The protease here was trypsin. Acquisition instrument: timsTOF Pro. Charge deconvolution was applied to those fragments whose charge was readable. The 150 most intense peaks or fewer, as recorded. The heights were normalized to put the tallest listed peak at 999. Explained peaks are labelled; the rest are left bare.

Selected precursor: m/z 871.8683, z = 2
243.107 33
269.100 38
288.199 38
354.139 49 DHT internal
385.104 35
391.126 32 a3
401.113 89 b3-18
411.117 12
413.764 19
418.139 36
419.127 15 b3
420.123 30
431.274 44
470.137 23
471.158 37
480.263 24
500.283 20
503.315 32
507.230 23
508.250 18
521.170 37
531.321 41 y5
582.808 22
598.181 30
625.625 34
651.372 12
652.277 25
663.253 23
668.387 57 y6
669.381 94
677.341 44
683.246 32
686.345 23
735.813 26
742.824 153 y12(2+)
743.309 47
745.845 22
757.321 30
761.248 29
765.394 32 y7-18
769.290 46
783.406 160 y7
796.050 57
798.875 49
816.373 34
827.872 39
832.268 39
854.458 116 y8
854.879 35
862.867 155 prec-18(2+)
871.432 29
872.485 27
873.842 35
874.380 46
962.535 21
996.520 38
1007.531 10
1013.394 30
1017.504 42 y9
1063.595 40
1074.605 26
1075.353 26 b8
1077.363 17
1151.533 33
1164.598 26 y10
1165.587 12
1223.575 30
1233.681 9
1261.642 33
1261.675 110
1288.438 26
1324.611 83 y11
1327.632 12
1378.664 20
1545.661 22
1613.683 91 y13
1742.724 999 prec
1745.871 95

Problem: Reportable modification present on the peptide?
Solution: Yes, specifically carbamidomethylation on C3 and carbamidomethylation on C4.

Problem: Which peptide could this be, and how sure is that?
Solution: EEC(cam)C(cam)FYADHTGVVR
Match confidence: 0.99

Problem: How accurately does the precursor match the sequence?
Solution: Theoretical m/z 871.8667; mass error +1.8 ppm.